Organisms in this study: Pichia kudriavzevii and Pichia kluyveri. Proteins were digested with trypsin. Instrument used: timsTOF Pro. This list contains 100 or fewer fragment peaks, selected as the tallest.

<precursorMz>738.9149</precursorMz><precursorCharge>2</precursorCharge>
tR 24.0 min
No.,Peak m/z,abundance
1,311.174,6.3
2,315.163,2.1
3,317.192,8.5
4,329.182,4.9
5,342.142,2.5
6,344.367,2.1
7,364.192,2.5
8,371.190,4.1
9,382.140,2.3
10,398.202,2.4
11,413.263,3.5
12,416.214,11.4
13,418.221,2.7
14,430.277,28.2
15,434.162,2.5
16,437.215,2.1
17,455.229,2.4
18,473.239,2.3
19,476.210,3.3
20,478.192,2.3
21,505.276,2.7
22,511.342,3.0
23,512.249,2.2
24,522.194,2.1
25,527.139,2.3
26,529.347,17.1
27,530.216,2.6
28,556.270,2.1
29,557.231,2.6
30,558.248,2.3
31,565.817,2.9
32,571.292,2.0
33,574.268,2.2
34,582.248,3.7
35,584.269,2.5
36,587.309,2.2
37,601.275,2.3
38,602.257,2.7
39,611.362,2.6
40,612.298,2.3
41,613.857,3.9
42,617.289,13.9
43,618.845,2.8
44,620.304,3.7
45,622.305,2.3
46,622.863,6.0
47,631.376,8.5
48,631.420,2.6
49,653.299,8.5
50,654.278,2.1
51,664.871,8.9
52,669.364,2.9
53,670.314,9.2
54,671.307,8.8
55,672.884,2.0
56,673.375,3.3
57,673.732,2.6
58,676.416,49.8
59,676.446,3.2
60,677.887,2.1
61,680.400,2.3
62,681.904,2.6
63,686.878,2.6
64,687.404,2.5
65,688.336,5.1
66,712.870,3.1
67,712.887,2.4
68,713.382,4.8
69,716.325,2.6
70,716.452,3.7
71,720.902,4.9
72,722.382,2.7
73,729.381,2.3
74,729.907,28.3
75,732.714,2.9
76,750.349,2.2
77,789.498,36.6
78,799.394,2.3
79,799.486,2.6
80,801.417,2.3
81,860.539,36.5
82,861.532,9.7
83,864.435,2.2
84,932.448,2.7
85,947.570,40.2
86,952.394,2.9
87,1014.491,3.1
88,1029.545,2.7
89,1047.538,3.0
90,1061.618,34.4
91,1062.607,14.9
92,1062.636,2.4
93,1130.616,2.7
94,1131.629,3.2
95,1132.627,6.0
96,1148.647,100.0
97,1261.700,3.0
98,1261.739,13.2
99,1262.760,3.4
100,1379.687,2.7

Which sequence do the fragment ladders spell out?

The 2+ precursor ion, m/z 738.9149, has neutral mass 1475.815 Da.

From the C-terminus, the y series, with water plus one proton (19.018) as its origin:
y? 317.192: +298.174 = an unresolved gap
y? 430.277: +113.085 = L/I
y? 529.347: +99.070 = V
y? 676.416: +147.069 = F
y? 789.498: +113.082 = L/I
y? 860.539: +71.041 = A
y? 947.570: +87.031 = S
y? 1061.618: +114.048 = N
y? 1148.647: +87.029 = S
y? 1261.739: +113.092 = L/I
Gap between the last y ion and the whole peptide (MH+): 215.08 = a gap consistent with N + T, or Q + S

b ladder, read from the N-terminal end, beginning with a proton (1.007):
b? 329.182: +328.175 = an unresolved gap
b? 416.214: +87.032 = S
b? 617.289: +201.075 = a gap consistent with N + S
b? 688.336: +71.047 = A
b? 801.417: +113.081 = L/I
b? 1047.538: +246.121 = a gap consistent with F + V, or M(+15.99) + V

These steps get as far as (215.08 Da)LSNSALFVL(298.174 Da), leaving the gaps open. Leu and Ile weigh the same, so both are written L.

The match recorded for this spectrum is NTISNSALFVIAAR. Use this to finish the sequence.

215.08: NT, 215.091 by calculation
298.174: AAR, 298.175 by calculation
Total: 1475.810 Da calculated, 1475.815 Da from the precursor.

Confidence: near certain
Peak identities:
- 317.192: y3+
- 430.277: y4+
- 529.347: y5+
- 676.416: y6+
- 789.498: y7+
- 860.539: y8+
- 947.570: y9+
- 1061.618: y10+
- 1148.647: y11+
- 1261.739: y12+
- 631.376: y12++
- 681.904: y13++
- 329.182: b3+
- 416.214: b4+
- 617.289: b6+
- 688.336: b7+
- 801.417: b8+
- 1047.538: b10+
- 1130.616: y11-H2O+
- 1131.629: y11-NH3+
- 565.817: y11-H2O++
- 622.863: y12-NH3++
- 672.884: y13-H2O++
- 673.375: y13-NH3++
- 311.174: b3-H2O+
- 398.202: b4-H2O+
- 512.249: b5-H2O+
- 670.314: b7-H2O+
- 671.307: b7-NH3+
- 1029.545: b10-H2O+
- 729.907: p-H2O++